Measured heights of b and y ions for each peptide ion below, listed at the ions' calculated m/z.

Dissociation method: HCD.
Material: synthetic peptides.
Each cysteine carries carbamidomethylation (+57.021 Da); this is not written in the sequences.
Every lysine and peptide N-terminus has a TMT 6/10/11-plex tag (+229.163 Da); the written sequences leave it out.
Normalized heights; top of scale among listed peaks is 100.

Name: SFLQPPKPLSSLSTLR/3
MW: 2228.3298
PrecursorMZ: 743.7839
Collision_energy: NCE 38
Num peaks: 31
175.119 31 y1+
288.203 4 y2+
317.202 25 b1+
389.251 1 y3+
464.271 43 b2+
476.283 3 y4+
577.355 54 b3+
589.367 2 y5+
628.892 47 b7++
665.916 6 y10++
676.399 6 y6+
677.418 17 b8++
705.413 85 b4+
714.443 22 y11++
733.960 6 b9++
762.969 100 y12++
777.476 5 b10++
802.466 2 b5+
820.992 3 b11++
826.998 3 y13++
876.515 4 y8+
877.534 5 b12++
883.541 4 y14++
921.050 4 b13++
957.075 4 y15++
971.574 3 b14++
973.568 44 y9+
1028.116 5 b15++
1330.826 3 y10+
1427.878 7 y11+
1524.931 12 y12+

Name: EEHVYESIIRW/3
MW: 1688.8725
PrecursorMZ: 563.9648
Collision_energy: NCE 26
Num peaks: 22
205.097 1 y1+
313.161 68 b3++
359.213 4 b1+
361.198 3 y2+
362.695 43 b4++
444.227 16 b5++
474.282 10 y3+
483.756 3 y7++
488.255 15 b2+
508.748 21 b6++
533.290 3 y8++
552.264 9 b7++
587.366 7 y4+
625.314 81 b3+
666.341 2 y10++
674.398 40 y5+
724.383 16 b4+
743.399 3 b10++
803.441 56 y6+
887.446 1 b5+
966.504 100 y7+
1065.573 11 y8+

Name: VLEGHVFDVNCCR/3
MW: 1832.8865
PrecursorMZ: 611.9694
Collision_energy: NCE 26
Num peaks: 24
175.119 4 y1+
329.239 1 b1+
335.150 1 y2+
383.226 100 b5++
432.761 40 b6++
442.323 1 b2+
495.180 3 y3+
506.295 10 b7++
535.231 2 y8++
563.808 25 b8++
571.365 10 b3+
603.761 2 y9++
609.223 12 y4+
613.343 5 b9++
628.387 21 b4+
632.271 7 y10++
670.364 1 b10++
708.292 15 y5+
750.379 2 b11++
765.446 16 b5+
823.319 24 y6+
864.514 1 b6+
970.387 58 y7+
1069.455 13 y8+

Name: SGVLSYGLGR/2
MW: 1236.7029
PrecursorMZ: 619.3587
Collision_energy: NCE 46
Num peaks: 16
175.119 74 y1+
232.140 16 y2+
317.202 24 b1+
345.224 7 y3+
374.224 57 b2+
402.246 19 y4+
473.292 100 b3+
565.309 12 y5+
586.376 63 b4+
652.341 17 y6+
673.408 61 b5+
765.425 9 y7+
836.472 11 b6+
864.494 2 y8+
893.493 21 b7+
921.515 10 y9+

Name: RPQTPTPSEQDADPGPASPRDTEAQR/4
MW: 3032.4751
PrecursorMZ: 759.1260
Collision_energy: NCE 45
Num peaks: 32
175.119 23 y1+
252.132 4 y4++
303.178 2 y2+
306.195 1 b3++
356.719 4 b4++
374.215 13 y3+
386.271 11 b1+
405.245 2 b5++
455.769 9 b6++
483.324 4 b2+
486.746 3 y8++
503.257 2 y4+
504.295 1 b7++
530.263 2 y9++
547.811 6 b8++
565.781 1 y10++
604.305 18 y5+
611.383 2 b3+
612.333 8 b9++
614.307 5 y11++
642.818 6 y12++
691.345 100 y13++
712.430 3 b4+
719.332 6 y6+
733.875 12 b11++
769.394 1 b12++
784.377 1 y15++
826.908 6 b13++
910.531 7 b6+
1094.616 1 b8+
1223.658 2 b9+
1496.709 1 y14+